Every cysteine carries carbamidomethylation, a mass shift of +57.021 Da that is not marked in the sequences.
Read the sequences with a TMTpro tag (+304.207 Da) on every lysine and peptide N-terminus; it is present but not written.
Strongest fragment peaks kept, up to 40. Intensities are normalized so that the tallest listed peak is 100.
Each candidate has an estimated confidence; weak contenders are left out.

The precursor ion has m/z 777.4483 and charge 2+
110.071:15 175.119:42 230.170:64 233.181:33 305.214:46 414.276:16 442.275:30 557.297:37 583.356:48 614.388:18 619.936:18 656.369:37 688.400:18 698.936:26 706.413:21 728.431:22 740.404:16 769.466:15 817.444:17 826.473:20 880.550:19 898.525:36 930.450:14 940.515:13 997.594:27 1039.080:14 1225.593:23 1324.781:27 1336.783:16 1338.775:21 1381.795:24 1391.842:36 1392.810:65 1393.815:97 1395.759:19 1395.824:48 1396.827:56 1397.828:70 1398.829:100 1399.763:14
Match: HDVGLNYK
Confidence in the match: probable
PTMs: only the fixed ones
Molecular formula: C58[13C]14H114N14[15N]4O19
Monoisotopic mass: 1552.8859 Da
Mass error: -2.5 ppm
Share of listed intensity explained: 24%
Bonds covered: 5 of 7
From protein: Protein NDRG2 (NDRG2, Q9UN36)
Location: 69-76
Precursor neutral mass: 1552.882 Da
Peptide ends: one end was not made by the enzyme
Order taken from the database: G4-L5, Y7-K8
Matched peaks: Imm-H = 110.07, whole tag = 305.21, a1 = 414.28, b1 = 442.28, b2 = 557.30, y2 = 614.39, b3 = 656.37, y3 = 728.43, b5 = 826.47, y5 = 898.53, b6 = 940.52, y6 = 997.59

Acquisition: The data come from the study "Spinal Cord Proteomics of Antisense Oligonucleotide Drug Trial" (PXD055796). The sample originates from Homo sapiens. Sample details: run type: fraction series; material: spinal cord tissue; extract: high-pH reversed-phase peptide fraction; fraction: 86. Digestion: trypsin. The instrument was Orbitrap Astral, and the fragmentation method was HCD.